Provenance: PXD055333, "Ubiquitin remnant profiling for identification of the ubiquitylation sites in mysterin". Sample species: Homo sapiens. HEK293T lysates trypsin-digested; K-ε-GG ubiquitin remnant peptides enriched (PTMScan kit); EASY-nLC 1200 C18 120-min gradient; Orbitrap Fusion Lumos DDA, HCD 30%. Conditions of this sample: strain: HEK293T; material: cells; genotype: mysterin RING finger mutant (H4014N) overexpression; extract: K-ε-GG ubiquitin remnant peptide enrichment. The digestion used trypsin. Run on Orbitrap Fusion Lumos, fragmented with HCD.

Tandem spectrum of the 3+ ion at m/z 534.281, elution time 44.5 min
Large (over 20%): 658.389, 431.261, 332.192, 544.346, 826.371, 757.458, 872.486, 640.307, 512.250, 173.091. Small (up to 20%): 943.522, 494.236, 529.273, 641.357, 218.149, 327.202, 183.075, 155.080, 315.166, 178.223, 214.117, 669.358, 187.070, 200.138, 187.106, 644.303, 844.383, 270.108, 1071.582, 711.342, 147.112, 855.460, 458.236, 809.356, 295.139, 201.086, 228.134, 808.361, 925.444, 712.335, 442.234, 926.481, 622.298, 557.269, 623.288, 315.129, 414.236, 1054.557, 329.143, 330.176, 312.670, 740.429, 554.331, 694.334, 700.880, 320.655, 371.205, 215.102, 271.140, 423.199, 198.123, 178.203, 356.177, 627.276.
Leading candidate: EASK(gg)QADVNLVNAK - 99%
Monoisotopic mass: 1599.8216 Da | Bonds covered: 11 of 13 | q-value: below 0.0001 | Source protein: D-3-phosphoglycerate dehydrogenase (PHGDH, O43175) | Location: 381-394
Annotation: 147.112 y1; 173.091 a2; 183.075 b2-18; 187.070 internal AD; 187.106 internal DV-28; 200.138 y2-18; 201.086 b2; 214.117 internal VN; 215.102 internal DV; 218.149 y2; 228.134 internal NL; 270.108 b3-18; 315.129 internal QAD; 315.166 y3-17; 320.655 b5-18^2; 327.202 internal VNL; 329.143 internal DVN; 330.176 internal SK(gg); 332.192 y3; 356.177 b6-18^2; 371.205 internal K(gg)Q; 414.236 y4-17; 431.261 y4; 458.236 internal SK(gg)Q; 512.250 b4-18; 529.273 internal ASK(gg)Q; 544.346 y5; 557.269 internal K(gg)QAD; 640.307 b5-18; 641.357 y6-17; 658.389 y6; 700.880 y12^2; 711.342 b6-18; 740.429 y7-17; 757.458 y7; 826.371 b7-18; 844.383 b7; 855.460 y8-17; 872.486 y8; 925.444 b8-18; 943.522 y9; 1054.557 y10-17; 1071.582 y10